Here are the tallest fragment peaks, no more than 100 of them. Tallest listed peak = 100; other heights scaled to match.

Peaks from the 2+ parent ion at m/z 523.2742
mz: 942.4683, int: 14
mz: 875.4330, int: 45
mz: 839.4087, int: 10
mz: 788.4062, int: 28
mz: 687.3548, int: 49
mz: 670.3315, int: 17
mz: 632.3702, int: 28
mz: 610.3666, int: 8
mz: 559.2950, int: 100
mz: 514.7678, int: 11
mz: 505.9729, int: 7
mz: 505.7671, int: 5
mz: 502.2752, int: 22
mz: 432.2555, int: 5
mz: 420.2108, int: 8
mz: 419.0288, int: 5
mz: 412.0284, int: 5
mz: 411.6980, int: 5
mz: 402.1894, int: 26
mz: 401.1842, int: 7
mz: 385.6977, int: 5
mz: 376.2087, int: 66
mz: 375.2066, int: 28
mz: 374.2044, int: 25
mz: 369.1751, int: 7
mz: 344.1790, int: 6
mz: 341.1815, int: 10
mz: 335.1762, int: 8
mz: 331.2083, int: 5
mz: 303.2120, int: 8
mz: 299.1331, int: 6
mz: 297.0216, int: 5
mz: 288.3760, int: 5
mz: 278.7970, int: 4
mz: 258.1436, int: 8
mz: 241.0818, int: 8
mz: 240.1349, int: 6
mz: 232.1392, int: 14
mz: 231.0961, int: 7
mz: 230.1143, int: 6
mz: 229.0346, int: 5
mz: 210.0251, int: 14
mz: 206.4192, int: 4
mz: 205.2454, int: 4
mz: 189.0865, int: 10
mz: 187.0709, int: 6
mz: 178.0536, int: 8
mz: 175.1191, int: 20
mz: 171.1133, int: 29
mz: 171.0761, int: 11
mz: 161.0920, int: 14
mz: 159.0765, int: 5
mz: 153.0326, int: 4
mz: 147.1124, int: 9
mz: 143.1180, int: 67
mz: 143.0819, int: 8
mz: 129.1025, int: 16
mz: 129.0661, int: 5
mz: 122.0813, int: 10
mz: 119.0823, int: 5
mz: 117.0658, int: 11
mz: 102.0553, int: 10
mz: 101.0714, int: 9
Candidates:
- GLSTQGGNVGR	0.99
Modifications: none | Molecular formula: C41H72N16O16 | Monoisotopic mass: 1044.5312 Da | Mass error: +2.5 ppm | Bonds covered: 8 of 10 | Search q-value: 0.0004 | Precursor neutral mass: 1044.534 Da | Stretches of unproven order: G1-L2, G7-N8
Assigned peaks:
y1 +R 175.1191
y2 +G 232.1392
y3 +V 331.2083
y5 +GN 502.2752
y6 +G 559.2950
y7 +Q 687.3548
y7^2 344.1790
y8 +T 788.4062
y9 +S 875.4330
b2 +GL 171.1133
b3 +S 258.1436
y7-NH3 670.3315
y8-H2O^2 385.6977
b3-H2O 240.1349
b4-H2O 341.1815
a2 143.1180
precursor-NH3^2 514.7678
internal ST-CO 161.0920
internal ST-H2O 171.0761
internal ST 189.0865
internal TQ 230.1143
Imm-Q 101.0714

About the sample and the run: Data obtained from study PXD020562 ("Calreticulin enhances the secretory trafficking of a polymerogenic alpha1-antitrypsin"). This one is from Homo sapiens. Sample conditions: strain: Huh7.5; material: hepatoma cells; treatment: transfected with eYFP-ATZ; extract: GFP-Trap pull-down of eYFP-ATZ. Digestion protease: trypsin. The method of fragmentation was HCD.